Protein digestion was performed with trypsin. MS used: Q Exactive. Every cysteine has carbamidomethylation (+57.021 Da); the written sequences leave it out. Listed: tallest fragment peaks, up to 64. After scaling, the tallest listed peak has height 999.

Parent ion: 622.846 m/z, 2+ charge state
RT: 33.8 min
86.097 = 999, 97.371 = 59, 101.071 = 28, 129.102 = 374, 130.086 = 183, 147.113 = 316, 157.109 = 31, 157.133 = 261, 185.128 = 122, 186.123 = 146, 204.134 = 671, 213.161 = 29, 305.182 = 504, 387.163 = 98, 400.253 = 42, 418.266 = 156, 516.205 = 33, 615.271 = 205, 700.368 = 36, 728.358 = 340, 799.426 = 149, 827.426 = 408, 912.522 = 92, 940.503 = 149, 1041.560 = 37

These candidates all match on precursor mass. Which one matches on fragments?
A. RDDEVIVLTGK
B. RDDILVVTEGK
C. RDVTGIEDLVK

Answer: A
Matched b and y ions: 11 for A, 5 for B and 1 for C.

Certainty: very strong
Matched peaks:
147.113,y(1)
204.134,y(2)
305.182,y(3)
418.266,y(4)
387.163,b(3)
516.205,b(4)
615.271,b(5)
728.358,b(6)
827.426,b(7)
940.503,b(8)
1041.560,b(9)
129.102,y(1)-H2O
130.086,y(1)-NH3
186.123,y(2)-H2O
400.253,y(4)-H2O
700.368,a(6)
799.426,a(7)
912.522,a(8)
213.161,internal-VI
86.097,imm(L/I)